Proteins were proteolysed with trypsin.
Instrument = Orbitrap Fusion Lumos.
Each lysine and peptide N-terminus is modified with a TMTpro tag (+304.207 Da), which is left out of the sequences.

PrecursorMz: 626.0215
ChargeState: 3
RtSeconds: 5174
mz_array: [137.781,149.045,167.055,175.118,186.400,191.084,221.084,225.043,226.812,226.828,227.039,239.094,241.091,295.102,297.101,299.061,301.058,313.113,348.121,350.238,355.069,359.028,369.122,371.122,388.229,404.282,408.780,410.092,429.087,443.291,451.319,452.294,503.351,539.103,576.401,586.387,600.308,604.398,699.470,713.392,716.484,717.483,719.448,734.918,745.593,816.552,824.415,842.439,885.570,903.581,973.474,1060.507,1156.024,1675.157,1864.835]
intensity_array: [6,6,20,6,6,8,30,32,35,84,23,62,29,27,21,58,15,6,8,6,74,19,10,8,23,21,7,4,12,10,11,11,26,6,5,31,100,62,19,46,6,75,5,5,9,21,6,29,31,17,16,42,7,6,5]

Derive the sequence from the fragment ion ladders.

With m/z 626.0215 and charge 3+, the precursor has a neutral mass of 1875.043 Da.

y fragments, read from the C-terminus, starting with one water and one proton (19.018):
y1 175.118: +156.100 = R
y3 388.229: +213.111 = a gap consistent with G + R, or N + V
y5 600.308: +212.079 = a gap consistent with D + P
y6 713.392: +113.084 = L/I
y7 842.439: +129.047 = E
y8 973.474: +131.035 = M
y9 1060.507: +87.033 = S
Remaining mass between the last y ion and MH+: 815.54 = an unread stretch

b fragments, read from the N-terminus, starting with one proton (1.007):
b1 404.282: +403.275 = V with the terminal +304.21
b2 503.351: +99.069 = V
b3 604.398: +101.047 = T
b4 717.483: +113.085 = L/I
b5 816.552: +99.069 = V
b6 903.581: +87.029 = S

Sequence with mass gaps: VVTLVSMEL(212.079 Da)(213.111 Da)R. L is written for L/I.

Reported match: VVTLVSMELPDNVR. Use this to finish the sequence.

- PD: calculated 212.080, observed 212.079
- NV: calculated 213.111, observed 213.111
Whole peptide: calculated 1875.046 Da, measured 1875.043.

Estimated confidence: 99%
Peak labels:
| m/z | ion |
|---|---|
| 175.118 | y1 |
| 348.121 | int SME |
| 388.229 | y3 |
| 404.282 | b1 |
| 503.351 | b2 |
| 576.401 | a3 |
| 586.387 | b3-H2O |
| 600.308 | y5 |
| 604.398 | b3 |
| 699.470 | b4-H2O |
| 713.392 | y6 |
| 717.483 | b4 |
| 816.552 | b5 |
| 842.439 | y7 |
| 885.570 | b6-H2O |
| 903.581 | b6 |
| 973.474 | y8 |
| 1060.507 | y9 |